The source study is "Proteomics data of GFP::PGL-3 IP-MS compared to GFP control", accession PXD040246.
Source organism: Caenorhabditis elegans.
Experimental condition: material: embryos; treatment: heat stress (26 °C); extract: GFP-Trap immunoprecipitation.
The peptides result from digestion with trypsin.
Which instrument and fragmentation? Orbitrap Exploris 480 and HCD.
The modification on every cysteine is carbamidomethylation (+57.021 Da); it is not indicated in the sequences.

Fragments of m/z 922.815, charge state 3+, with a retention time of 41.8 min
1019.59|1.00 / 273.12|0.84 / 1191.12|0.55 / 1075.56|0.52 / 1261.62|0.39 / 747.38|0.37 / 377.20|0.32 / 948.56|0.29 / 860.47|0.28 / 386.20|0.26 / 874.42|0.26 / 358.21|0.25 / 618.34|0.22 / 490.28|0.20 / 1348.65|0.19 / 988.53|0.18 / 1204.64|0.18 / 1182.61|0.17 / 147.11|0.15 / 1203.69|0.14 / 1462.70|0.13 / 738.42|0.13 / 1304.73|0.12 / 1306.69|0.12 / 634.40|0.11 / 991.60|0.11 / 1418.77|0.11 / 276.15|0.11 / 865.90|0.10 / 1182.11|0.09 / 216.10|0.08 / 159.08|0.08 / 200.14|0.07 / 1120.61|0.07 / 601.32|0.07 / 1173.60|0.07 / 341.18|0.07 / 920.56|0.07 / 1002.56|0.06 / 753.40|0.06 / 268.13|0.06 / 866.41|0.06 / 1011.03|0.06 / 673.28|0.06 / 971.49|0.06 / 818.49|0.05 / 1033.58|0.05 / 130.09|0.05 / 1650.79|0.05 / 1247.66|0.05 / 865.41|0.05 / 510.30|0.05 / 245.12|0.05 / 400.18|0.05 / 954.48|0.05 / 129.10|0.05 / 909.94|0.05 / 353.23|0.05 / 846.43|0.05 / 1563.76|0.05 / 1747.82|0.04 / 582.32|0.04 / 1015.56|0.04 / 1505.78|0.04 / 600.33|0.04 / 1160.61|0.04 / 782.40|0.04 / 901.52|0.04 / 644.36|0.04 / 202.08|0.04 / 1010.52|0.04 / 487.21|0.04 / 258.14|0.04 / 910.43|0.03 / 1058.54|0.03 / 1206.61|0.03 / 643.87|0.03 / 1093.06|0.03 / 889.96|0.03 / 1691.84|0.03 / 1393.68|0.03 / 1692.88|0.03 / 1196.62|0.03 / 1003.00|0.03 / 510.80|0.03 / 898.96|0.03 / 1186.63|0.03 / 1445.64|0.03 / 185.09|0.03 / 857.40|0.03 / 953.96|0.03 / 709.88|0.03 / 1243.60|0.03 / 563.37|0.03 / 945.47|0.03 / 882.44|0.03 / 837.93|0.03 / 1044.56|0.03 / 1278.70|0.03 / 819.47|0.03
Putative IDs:
- TGNLPVRPIAPSTNSGESQLEQLTEK - near certain
Elemental formula: C117H196N34O43 | Matched intensity: 84% | Bonds covered: 21 of 25 | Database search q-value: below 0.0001 | Order not shown by the fragments: T1-G2, P5-V6, P8-I9, G16-E17
Assigned peaks: y(1)-H2O at 129.10; y(1)-NH3 at 130.09; y(1) at 147.11; b(2) at 159.08; int(PS) at 185.09; int(NS) at 202.08; int(TN) at 216.10; a(3) at 245.12; y(2)-H2O at 258.14; b(3) at 273.12; y(2) at 276.15; int(PVR) at 353.23; a(4) at 358.21; y(3) at 377.20; b(4) at 386.20; int(PSTN) at 400.18; int(PSTNS) at 487.21; y(4) at 490.28; b(10)²⁺ at 510.30; int(PVRPI) at 563.37; b(6) at 582.32; y(5)-H2O at 600.33; y(5)-NH3 at 601.32; y(5) at 618.34; int(PVRPIA) at 634.40; b(13)-H2O²⁺ at 643.87; b(14)²⁺ at 709.88; b(7) at 738.42; y(6) at 747.38; b(15)²⁺ at 753.40; b(17)-NH3²⁺ at 837.93; b(17)²⁺ at 846.43; y(7) at 860.47; y(16)-H2O²⁺ at 865.41; y(16)-NH3²⁺ at 865.90; y(16)²⁺ at 874.42; b(18)²⁺ at 889.96; y(17)²⁺ at 909.94; a(9) at 920.56; b(19)-NH3²⁺ at 945.47; b(9) at 948.56; y(8)-NH3 at 971.49; y(8) at 988.53; a(10) at 991.60; b(10)-NH3 at 1002.56; b(20)²⁺ at 1010.52; b(10) at 1019.59; y(9)-NH3 at 1058.54; y(9) at 1075.56; y(20)²⁺ at 1093.06; y(22)-H2O²⁺ at 1182.11; y(22)-NH3²⁺ at 1182.61; y(22)²⁺ at 1191.12; b(12) at 1203.69; y(11)-H2O at 1243.60; y(23)²⁺ at 1247.66; y(11) at 1261.62; b(13) at 1304.73; y(12) at 1348.65; b(14) at 1418.77; y(13) at 1462.70; b(15) at 1505.78; y(15) at 1650.79; y(16) at 1747.82